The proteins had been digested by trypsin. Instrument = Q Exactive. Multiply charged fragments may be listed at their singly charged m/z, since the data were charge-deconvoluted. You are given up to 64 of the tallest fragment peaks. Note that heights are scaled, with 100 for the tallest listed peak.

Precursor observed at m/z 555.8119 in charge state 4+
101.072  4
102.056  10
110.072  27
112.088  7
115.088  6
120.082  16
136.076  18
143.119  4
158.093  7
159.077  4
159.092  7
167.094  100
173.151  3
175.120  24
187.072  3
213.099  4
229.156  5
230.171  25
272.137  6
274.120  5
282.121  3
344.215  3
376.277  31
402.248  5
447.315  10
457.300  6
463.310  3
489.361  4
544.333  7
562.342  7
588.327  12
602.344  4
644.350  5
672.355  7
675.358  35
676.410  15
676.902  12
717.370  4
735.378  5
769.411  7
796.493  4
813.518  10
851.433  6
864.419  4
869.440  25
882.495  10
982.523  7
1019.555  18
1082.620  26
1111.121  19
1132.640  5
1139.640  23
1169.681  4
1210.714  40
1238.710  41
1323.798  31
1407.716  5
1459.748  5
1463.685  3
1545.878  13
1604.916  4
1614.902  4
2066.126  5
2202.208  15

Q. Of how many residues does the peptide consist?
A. It has 18 residues.

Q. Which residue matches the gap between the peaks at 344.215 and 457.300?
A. With a residue mass of 113.084, leucine or isoleucine (L/I) matches the gap of 113.085.

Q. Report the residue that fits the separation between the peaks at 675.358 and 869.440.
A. They sit 194.082 apart, and that matches histidine (H) with carbamidomethylation (residue mass 194.080).

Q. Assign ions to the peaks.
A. y1+ (175.120); y3+ (402.248); y4+ (588.327); y5+ (675.358); y6+ (869.440); y7+ (982.523); y12+ (1407.716); b2+ (344.215); b3+ (457.300); b4+ (544.333); b6+ (813.518); b9+ (1082.620); b10+ (1139.640); b11+ (1238.710); b13+ (1545.878); y1-NH3+ (158.093); y2-NH3+ (272.137); y6-H2O+ (851.433); b6-NH3+ (796.493); b14-H2O+ (1614.902); a11+ (1210.714); imm(H) (110.072); imm(R-NH3) (112.088); imm(W) (159.092); tag ion (230.171)

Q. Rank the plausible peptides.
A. [TMT6plex]-GGISLRPGDGVIH[Carbamidomethyl]SWLNR
Confidence: probable

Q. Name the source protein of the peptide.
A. Aconitate hydratase B (acnB, Q0K3Q9), residues 471 to 488.